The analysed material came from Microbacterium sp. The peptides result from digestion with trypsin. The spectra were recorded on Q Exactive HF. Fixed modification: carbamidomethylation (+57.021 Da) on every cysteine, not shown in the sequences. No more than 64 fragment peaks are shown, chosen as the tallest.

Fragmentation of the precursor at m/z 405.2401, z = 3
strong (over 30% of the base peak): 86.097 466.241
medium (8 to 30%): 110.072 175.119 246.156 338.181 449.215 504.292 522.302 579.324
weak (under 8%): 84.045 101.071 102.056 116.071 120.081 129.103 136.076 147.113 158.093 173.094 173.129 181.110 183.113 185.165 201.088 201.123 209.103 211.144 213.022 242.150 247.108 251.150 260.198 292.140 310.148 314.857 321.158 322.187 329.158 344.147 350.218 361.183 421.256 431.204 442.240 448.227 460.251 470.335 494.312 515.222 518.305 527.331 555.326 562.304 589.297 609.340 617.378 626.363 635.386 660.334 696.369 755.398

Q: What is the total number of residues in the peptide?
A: It contains 10 residues.

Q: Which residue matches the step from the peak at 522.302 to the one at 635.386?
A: The residue matching the gap of 113.084 is leucine or isoleucine (L/I), residue mass 113.084.

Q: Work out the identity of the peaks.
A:
* 175.119 = y1
* 338.181 = y2
* 466.241 = y3
* 579.324 = y4
* 350.218 = b3
* 421.256 = b4
* 522.302 = b5
* 635.386 = b6
* 158.093 = y1-NH3
* 321.158 = y2-NH3
* 448.227 = y3-H2O
* 449.215 = y3-NH3
* 504.292 = b5-H2O
* 617.378 = b6-H2O
* 185.165 = a2
* 181.110 = int HA-CO
* 209.103 = int HA
* 242.150 = int LQ
* 251.150 = int LH
* 292.140 = int HAT-H2O
* 310.148 = int HAT
* 322.187 = int LHA
* 84.045 = Imm-Q-NH3
* 86.097 = Imm-L/I
* 101.071 = Imm-Q
* 110.072 = Imm-H
* 136.076 = Imm-Y

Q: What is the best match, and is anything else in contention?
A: VLHATILQYR
Est. probability: 99%
Probable co-eluting peptide: GRDILAEVDAR [z=3] - y2 246.156, b3 329.158, y3 361.183, b4 442.240, y4 460.251, b5 555.326, y5 589.297, b6 626.363, y6 660.334